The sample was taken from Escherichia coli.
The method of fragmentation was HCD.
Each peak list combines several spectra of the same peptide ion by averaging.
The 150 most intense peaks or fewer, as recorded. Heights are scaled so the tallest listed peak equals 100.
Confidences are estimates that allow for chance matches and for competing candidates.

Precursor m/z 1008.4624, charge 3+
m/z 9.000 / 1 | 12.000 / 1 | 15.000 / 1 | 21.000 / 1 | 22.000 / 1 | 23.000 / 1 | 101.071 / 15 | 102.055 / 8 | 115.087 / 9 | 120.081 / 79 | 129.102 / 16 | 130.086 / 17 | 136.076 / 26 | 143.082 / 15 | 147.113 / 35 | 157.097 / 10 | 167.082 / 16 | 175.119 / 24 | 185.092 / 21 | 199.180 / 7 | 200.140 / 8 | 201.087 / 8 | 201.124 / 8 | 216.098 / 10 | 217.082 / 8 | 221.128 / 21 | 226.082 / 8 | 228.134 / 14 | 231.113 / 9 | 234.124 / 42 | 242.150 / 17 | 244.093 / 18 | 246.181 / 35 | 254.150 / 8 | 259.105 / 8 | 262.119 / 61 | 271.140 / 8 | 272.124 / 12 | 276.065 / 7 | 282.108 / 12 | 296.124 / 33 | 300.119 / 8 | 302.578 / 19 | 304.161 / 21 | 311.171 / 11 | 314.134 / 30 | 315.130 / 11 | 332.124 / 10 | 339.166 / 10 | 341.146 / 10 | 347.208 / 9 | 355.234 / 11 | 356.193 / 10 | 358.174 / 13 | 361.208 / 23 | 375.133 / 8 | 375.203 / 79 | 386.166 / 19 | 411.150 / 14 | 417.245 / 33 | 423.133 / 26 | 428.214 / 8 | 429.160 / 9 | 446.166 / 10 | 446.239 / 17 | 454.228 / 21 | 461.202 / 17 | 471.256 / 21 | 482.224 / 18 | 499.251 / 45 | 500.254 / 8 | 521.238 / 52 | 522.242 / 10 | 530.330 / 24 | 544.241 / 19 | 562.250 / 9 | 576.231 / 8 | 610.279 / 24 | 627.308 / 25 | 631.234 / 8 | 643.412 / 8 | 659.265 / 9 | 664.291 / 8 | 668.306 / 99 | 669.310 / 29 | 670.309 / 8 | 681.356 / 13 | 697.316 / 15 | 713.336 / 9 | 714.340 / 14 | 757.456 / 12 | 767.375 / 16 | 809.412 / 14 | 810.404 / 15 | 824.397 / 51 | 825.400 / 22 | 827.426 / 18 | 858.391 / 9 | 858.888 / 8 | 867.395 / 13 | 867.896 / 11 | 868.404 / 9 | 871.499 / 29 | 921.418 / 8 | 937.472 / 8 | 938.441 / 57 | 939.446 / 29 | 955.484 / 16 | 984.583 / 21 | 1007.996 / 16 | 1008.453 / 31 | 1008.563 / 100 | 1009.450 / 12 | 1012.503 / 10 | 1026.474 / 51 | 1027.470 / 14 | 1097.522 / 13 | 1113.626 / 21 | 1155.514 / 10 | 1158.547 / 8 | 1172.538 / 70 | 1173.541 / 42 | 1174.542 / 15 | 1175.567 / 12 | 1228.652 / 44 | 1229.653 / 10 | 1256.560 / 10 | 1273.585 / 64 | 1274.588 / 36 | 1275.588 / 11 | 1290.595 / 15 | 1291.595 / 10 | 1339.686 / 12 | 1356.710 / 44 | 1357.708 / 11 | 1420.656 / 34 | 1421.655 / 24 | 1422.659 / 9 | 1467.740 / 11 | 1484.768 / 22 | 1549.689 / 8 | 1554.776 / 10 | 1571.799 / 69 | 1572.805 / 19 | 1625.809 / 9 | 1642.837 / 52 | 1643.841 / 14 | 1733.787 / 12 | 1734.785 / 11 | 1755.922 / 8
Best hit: AAENLQSLQGYDPSEFTFSNGVFC[Carbamidomethyl]DVK 99%
Modified residues: carbamidomethylation on C24 | Chemical formula: C133H195N33O46S | Calculated monoisotopic mass: 3022.3655 Da | Residues whose order the peaks leave open: P13-S14, F18-S19
Annotated peaks:
ion	m/z
y5	668.306
Imm-F	120.081
y10	1172.538
y11	1273.585
y8	938.441
y4	521.238
y7	824.397
b5	499.251
y10 isotope	1173.541
y11 isotope	1274.588
y1	147.113
y2	246.181
y12	1420.656
int(PSE-H2O)	296.124
precursor^3+	1008.453
int(PSE)	314.134
y5 isotope	669.310
y8 isotope	939.446
int(FC[Carbamidomethyl]D)	423.133
Imm-Y	136.076
b6	627.308
b6-NH3	610.279
y12 isotope	1421.655
y3	361.208
y7 isotope	825.400
int(PS)	185.092
a5	471.256
int(GVF)	304.161
b4	386.166
int(EN)	244.093
b8	827.426
b5-NH3	482.224
y1-NH3	130.086
int(PSEF)	461.202
int(LQ)	242.150
b9	955.484
y1-H2O	129.102
int(PS-H2O)	167.082
y6	767.375
y10 2nd isotope	1174.542
b12	1290.595
b8-NH3	810.404
Imm-Q	101.071
b2	143.082
b7-NH3	697.316
int(NL)	228.134
b7	714.340
b8-H2O	809.412
a4	358.174
y15^2+	867.395
b3	272.124
b11	1175.567
int(DPS-H2O)	282.108
y15	1733.787
int(AEN)	315.130
y15 isotope	1734.785
y11 2nd isotope	1275.588
y15^2+ isotope	867.896
y11-NH3	1256.560
b12 isotope	1291.595
int(GV)	157.097
y20^2+	1155.514
y4 isotope	522.242
b10	1012.503
int(NLQ)	356.193
int(QS)	216.098
int(DPSE)	429.160
y12 2nd isotope	1422.659
y15^2+ 2nd isotope	868.404
y15-H2O^2+	858.391
int(PSEFT)	562.250
a2	115.087
y13	1549.689
b11-NH3	1158.547
int(DPS)	300.119
y15-H2O^2+ isotope	858.888
y8-NH3	921.418
int(NGV)	271.140
int(EN-H2O)	226.082
Imm-E	102.055
b5 isotope	500.254
int(AE)	201.087
b9-H2O	937.472
y5 2nd isotope	670.309
int(NL-CO)	200.140
int(C[Carbamidomethyl]DV)	375.133
int(SL)	201.124
int(AENL)	428.214
int(SE)	217.082
int(SNG)	259.105
int(C[Carbamidomethyl]D)	276.065